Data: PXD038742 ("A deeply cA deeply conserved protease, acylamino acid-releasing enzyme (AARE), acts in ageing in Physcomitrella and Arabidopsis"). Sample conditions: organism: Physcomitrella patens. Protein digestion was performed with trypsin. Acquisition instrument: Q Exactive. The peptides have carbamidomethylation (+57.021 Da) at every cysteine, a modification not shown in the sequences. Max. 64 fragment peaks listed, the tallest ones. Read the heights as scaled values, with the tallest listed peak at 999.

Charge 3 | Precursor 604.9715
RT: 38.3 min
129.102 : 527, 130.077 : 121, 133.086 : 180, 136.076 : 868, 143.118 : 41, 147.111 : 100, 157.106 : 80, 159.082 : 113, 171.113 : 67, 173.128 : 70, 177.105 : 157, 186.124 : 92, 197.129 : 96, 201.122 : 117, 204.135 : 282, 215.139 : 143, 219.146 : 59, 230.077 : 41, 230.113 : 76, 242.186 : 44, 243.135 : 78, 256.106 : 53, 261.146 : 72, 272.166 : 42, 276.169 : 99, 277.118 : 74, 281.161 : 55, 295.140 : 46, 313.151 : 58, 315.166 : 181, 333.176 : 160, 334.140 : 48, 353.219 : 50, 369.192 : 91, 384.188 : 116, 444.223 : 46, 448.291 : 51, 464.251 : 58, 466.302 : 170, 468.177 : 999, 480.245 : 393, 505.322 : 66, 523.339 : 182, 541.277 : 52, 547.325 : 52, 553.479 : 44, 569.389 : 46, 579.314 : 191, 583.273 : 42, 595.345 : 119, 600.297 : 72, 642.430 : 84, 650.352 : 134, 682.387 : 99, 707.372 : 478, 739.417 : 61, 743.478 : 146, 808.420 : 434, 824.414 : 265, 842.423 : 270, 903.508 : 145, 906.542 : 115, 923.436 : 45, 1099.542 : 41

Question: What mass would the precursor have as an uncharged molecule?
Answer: The calculation (m/z − 1.00728) × 3 returns 1811.893 Da.

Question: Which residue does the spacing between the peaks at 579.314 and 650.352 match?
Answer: The observed gap, 71.038, agrees with the residue mass of alanine (A), 71.037.

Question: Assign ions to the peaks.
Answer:
129.102,y(1)-H2O+
136.076,immonium Y
143.118,internal-AV-CO
147.111,y(1)+
171.113,internal-AV
186.124,y(2)-H2O+
204.135,y(2)+
215.139,a(2)+
230.077,internal-ND
230.113,internal-TGA
242.186,internal-LK
243.135,b(2)+
277.118,internal-FE
315.166,y(3)-H2O+
333.176,y(3)+
334.140,internal-FEG
353.219,b(3)-H2O+
466.302,b(4)-H2O+
480.245,y(4)+
579.314,y(5)+
595.345,b(5)-H2O+
650.352,y(6)+
707.372,y(7)+
808.420,y(8)+
824.414,b(7)-H2O+
842.423,b(7)+

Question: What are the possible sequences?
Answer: ELKLENDYTGAVFEGK
How sure: confident, 99%
Could also be: none in contention

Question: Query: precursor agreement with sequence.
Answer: A theoretical m/z of 604.9720 puts the error at -0.8 ppm.